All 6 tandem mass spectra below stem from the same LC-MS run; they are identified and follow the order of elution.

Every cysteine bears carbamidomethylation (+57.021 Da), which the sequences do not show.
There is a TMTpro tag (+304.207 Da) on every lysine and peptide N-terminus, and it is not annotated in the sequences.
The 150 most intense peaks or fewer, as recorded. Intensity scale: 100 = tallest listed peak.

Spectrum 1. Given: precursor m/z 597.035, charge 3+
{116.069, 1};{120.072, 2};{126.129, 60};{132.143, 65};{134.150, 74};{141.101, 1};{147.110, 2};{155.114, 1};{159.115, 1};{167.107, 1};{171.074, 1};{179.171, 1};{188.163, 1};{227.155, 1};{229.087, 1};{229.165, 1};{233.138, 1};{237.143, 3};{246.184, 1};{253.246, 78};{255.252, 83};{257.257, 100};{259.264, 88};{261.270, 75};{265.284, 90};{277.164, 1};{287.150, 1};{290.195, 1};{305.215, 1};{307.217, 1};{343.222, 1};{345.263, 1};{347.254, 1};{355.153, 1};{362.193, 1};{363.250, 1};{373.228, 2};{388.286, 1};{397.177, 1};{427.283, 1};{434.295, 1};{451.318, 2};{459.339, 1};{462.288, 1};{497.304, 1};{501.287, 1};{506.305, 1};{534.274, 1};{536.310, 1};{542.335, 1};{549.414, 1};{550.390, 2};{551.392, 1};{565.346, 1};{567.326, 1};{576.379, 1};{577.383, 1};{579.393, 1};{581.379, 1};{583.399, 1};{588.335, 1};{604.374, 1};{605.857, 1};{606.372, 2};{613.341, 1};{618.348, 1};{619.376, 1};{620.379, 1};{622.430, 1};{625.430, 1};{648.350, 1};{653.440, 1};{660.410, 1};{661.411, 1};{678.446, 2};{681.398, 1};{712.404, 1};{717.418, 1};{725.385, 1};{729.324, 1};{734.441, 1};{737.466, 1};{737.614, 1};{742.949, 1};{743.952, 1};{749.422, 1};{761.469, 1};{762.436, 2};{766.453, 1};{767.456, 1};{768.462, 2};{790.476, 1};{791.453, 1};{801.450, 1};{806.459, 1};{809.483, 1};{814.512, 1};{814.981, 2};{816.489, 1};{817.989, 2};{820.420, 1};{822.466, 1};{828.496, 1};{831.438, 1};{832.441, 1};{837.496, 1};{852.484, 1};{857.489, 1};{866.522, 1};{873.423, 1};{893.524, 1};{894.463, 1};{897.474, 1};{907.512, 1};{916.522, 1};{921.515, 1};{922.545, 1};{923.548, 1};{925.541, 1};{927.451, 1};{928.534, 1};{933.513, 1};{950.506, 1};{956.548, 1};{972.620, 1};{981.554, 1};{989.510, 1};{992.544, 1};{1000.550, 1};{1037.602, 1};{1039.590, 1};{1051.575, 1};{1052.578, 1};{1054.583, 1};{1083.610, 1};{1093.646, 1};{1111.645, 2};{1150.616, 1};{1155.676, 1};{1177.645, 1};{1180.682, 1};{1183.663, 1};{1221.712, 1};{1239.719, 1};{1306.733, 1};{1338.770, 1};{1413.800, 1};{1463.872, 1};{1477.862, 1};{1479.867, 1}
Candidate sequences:
1. KADSTQVK (fairly high)
Peaks accounted for:
126.129,tag reporter
132.143,tag reporter
134.150,tag reporter
305.215,intact tag
434.295,y1-NH3
451.318,y1
462.288,b3++
497.304,b4-NH3++
550.390,y2
551.392,y2 iso1
661.411,y3-NH3
678.446,y3
761.469,y4-H2O
866.522,y5
981.554,y6
1093.646,b5-H2O
1111.645,b5
1221.712,b6-H2O
1239.719,b6
1338.770,b7

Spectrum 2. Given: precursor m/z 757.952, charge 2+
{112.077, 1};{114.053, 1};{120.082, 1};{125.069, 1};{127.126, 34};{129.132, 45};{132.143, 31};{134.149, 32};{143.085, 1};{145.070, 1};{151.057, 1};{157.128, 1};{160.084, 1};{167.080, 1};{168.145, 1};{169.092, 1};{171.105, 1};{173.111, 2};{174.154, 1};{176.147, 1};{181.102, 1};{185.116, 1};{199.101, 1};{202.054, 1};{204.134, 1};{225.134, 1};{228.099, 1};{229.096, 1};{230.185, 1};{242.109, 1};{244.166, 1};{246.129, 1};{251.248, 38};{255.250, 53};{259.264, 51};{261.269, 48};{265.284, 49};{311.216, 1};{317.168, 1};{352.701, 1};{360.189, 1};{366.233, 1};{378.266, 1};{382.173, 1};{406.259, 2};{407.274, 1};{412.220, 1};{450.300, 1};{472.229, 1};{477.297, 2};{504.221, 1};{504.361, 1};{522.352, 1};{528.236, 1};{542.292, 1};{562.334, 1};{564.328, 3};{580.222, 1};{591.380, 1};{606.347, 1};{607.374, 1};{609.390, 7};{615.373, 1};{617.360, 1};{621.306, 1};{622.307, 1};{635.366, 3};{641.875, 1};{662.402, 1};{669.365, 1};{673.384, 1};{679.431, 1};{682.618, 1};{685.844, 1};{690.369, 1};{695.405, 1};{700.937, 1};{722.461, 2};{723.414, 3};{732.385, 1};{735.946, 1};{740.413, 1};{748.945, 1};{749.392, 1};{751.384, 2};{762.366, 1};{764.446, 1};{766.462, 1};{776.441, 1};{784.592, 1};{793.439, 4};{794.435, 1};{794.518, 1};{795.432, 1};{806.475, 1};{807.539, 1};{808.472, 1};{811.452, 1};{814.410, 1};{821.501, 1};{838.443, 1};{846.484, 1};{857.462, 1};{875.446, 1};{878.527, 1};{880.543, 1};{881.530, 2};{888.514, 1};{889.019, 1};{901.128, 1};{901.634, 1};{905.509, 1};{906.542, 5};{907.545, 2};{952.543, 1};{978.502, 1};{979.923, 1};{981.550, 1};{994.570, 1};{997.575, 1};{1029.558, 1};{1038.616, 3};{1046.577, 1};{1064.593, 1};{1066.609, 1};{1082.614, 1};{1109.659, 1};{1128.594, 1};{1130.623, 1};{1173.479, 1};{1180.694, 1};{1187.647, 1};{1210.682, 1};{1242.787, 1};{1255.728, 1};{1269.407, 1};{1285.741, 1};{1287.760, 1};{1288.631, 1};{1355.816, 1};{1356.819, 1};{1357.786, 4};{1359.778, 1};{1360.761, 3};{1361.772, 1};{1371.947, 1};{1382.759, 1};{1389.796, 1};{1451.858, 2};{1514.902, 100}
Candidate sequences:
1. TASASAISAK (fairly high)
Peaks accounted for:
127.126,tag reporter
129.132,tag reporter
132.143,tag reporter
134.149,tag reporter
378.266,a1
406.259,b1
477.297,b2
522.352,y2
564.328,b3
591.380,y3-H2O
607.374,a4
609.390,y3
617.360,b4-H2O
635.366,b4
722.461,y4
748.945,p-H2O++
793.439,b6
880.543,y6
888.514,b7-H2O
1038.616,y8
1046.577,b9-H2O
1064.593,b9
1109.659,y9
1514.902,p

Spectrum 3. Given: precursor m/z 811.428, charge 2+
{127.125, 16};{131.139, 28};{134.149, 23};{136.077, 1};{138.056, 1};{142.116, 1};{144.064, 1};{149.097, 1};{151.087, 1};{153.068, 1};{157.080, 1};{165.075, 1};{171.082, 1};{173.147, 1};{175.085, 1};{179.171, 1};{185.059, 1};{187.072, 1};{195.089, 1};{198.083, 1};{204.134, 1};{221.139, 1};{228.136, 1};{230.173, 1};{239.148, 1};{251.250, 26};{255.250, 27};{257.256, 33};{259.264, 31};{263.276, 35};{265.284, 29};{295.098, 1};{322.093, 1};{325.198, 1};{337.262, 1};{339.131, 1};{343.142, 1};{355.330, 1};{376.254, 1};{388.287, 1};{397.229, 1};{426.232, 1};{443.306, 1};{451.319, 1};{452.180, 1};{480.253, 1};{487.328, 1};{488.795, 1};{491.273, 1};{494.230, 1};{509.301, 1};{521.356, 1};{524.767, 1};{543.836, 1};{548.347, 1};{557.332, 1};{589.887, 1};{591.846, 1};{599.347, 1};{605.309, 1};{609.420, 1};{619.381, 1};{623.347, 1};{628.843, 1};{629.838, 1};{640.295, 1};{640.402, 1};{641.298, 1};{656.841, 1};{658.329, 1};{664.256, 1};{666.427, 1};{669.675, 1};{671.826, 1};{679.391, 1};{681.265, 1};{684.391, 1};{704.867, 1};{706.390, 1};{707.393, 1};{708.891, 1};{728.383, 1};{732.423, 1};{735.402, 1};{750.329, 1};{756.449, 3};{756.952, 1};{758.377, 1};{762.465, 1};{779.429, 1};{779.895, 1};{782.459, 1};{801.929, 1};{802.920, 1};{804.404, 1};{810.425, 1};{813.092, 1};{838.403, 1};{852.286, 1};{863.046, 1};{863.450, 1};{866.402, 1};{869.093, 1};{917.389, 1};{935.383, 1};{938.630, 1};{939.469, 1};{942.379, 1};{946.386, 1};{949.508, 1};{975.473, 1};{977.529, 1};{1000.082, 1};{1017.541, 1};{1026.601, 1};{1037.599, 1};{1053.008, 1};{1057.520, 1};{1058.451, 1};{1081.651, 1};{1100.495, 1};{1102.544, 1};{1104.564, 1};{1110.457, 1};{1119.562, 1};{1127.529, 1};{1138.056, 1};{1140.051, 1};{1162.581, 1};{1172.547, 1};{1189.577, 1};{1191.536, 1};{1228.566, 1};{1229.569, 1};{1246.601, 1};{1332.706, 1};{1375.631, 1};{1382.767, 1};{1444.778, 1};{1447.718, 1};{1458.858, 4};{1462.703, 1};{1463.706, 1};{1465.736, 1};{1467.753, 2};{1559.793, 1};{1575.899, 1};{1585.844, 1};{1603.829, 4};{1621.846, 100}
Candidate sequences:
1. ADNTCSFAK (fairly high)
Protein match: DNA-binding protein SMUBP-2 (Ighmbp2, G3IEZ7)
Peaks accounted for:
127.125,tag reporter
131.139,tag reporter
134.149,tag reporter
376.254,b1
451.319,y1
491.273,b2
756.449,y4
802.920,p-NH3++
838.403,a5
866.402,b5
1017.541,y6
1100.495,b7
1246.601,y8
1621.846,p

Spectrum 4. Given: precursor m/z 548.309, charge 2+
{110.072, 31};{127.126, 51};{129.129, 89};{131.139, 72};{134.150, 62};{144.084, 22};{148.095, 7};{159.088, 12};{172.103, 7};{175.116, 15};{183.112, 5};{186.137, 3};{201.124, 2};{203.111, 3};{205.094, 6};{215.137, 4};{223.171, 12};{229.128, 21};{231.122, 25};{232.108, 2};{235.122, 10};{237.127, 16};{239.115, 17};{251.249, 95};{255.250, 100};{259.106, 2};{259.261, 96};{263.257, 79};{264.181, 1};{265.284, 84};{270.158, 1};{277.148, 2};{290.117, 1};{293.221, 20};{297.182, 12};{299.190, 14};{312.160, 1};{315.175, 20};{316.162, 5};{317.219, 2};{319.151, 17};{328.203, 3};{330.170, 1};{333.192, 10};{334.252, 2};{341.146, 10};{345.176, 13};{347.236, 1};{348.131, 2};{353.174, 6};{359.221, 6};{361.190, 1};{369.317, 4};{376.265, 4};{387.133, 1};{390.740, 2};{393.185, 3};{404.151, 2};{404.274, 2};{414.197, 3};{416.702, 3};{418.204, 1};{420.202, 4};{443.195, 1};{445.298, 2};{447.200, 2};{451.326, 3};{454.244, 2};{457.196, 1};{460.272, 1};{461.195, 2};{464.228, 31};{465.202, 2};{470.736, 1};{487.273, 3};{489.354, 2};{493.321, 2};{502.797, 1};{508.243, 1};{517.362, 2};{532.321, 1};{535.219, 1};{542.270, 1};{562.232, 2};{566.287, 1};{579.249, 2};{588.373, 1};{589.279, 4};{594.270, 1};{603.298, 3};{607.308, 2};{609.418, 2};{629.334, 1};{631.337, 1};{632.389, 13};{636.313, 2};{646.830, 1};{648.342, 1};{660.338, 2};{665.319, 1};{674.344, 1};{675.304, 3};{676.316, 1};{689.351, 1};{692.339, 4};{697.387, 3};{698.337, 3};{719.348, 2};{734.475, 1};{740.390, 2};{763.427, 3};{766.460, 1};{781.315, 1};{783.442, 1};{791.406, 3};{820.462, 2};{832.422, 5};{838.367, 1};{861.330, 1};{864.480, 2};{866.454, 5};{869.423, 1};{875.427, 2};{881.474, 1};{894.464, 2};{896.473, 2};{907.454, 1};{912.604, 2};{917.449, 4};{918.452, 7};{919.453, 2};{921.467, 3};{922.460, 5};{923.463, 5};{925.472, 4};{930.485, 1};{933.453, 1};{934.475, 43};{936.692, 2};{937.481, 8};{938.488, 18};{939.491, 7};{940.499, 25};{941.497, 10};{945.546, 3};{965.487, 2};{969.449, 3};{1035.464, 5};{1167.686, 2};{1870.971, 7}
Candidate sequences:
1. VIDMTGR (fairly high)
Protein match: Tuftelin-interacting protein 11 (Tfip11, G3HTC0)
Peaks accounted for:
127.126,tag reporter
129.129,tag reporter
131.139,tag reporter
134.150,tag reporter
175.116,y1
315.175,y3-H2O
316.162,y3-NH3
333.192,y3
404.274,b1
447.200,y4-NH3
464.228,y4
517.362,b2
562.232,y5-NH3
579.249,y5
632.389,b3
675.304,y6-NH3
692.339,y6
763.427,b4
864.480,b5

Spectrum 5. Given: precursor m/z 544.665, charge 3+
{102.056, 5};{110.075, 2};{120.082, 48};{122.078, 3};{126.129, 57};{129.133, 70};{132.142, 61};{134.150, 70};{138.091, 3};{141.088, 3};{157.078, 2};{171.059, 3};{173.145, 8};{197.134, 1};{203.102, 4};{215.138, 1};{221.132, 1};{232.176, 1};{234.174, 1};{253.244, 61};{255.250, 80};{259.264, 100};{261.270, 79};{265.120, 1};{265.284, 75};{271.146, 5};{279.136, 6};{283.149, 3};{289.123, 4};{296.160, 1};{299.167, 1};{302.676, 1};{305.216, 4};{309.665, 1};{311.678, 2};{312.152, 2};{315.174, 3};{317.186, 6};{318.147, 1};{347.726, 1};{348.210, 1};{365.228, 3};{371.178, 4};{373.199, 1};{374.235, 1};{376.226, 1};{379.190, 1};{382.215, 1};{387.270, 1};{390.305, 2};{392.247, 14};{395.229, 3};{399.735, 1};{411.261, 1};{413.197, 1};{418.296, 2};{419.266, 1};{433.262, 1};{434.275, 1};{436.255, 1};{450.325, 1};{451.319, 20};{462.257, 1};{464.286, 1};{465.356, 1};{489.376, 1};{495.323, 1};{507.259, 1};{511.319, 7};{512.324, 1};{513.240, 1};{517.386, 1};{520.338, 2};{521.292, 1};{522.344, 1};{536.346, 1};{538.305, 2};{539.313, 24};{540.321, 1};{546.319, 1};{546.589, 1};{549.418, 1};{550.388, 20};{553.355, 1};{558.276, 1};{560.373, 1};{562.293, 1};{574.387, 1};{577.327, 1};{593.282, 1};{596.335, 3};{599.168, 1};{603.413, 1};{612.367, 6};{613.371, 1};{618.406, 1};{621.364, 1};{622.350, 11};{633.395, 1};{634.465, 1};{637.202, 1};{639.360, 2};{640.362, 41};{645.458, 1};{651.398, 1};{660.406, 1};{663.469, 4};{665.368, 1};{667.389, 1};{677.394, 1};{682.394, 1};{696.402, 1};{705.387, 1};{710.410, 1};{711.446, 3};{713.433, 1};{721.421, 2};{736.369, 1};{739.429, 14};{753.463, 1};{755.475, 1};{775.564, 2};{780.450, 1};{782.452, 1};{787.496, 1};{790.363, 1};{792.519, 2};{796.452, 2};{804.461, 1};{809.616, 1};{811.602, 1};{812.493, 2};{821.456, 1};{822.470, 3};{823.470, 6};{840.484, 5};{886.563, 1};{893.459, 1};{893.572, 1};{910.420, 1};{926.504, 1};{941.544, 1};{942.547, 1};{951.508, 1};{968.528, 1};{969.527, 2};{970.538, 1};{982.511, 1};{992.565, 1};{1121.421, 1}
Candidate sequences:
1. SFTVTELVK (high)
Protein match: Endoribonuclease LACTB2 (Lactb2, A0A3L7I950)
Peaks accounted for:
102.056,E immonium
120.082,F immonium
126.129,tag reporter
129.133,tag reporter
132.142,tag reporter
134.150,tag reporter
305.216,intact tag
365.228,y7+++
392.247,b1
451.319,y1
511.319,a2
512.324,a2 iso1
539.313,b2
540.321,b2 iso1
550.388,y2
612.367,a3
613.371,a3 iso1
622.350,b3-H2O
640.362,b3
645.458,y3-H2O
663.469,y3
721.421,b4-H2O
739.429,b4
792.519,y4
822.470,b5-H2O
840.484,b5
893.572,y5
951.508,b6-H2O
969.527,b6
970.538,b6 iso1

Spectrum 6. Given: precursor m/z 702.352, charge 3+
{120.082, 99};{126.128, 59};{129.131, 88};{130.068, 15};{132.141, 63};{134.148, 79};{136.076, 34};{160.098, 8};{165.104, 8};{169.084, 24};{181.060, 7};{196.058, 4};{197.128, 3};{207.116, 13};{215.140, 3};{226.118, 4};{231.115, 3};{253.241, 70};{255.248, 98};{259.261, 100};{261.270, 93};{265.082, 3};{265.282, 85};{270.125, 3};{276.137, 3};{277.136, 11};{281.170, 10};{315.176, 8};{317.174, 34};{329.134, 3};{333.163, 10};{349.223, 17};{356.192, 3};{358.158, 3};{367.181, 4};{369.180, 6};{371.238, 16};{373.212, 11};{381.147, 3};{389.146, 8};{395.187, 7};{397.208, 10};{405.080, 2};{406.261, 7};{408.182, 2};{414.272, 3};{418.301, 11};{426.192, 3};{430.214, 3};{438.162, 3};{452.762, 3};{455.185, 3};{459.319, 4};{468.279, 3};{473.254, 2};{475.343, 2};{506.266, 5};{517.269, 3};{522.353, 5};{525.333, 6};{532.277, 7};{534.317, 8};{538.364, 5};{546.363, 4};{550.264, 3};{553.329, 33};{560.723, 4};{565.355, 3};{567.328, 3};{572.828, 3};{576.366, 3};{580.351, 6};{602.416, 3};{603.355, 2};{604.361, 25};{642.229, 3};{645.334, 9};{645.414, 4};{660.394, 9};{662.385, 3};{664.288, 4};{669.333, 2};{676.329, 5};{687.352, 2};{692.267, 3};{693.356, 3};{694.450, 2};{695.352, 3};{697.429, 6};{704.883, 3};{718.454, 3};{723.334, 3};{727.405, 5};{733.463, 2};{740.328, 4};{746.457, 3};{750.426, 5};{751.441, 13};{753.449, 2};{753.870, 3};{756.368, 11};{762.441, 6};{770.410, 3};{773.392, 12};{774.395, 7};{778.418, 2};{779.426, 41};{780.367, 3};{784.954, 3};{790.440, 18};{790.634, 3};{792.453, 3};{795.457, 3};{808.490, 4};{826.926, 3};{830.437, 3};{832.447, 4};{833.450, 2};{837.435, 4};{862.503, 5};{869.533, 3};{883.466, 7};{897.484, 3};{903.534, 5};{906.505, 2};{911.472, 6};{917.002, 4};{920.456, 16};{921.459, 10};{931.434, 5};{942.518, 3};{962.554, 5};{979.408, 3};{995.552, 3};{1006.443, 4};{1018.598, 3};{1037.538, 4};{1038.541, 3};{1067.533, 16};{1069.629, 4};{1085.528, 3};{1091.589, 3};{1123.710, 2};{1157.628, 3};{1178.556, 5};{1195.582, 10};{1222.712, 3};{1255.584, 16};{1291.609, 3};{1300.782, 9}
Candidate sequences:
1. TFPEMQFFQQENVR (high)
Peaks accounted for:
120.082,F immonium
126.128,tag reporter
129.131,tag reporter
132.141,tag reporter
134.148,tag reporter
389.146,internal EMQ
406.261,b1
517.269,y4
525.333,a2
553.329,b2
645.334,y5
756.368,y6-NH3
773.392,y6
774.395,y6 iso1
779.426,b4
920.456,y7
921.459,y7 iso1
1067.533,y8
1178.556,y9-NH3
1195.582,y9

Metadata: The sample material stems from Cricetulus griseus. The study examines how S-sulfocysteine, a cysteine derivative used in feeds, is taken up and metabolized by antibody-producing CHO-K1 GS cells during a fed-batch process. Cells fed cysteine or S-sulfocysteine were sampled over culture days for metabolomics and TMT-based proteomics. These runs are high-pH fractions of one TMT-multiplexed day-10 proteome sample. The sample: run type: fraction series; strain: CHO-K1 GS; material: cells; extract: tryptic peptides, high pH reversed-phase fraction; fraction: fraction 3. The protease here was trypsin. The measurements were made on timsTOF Pro.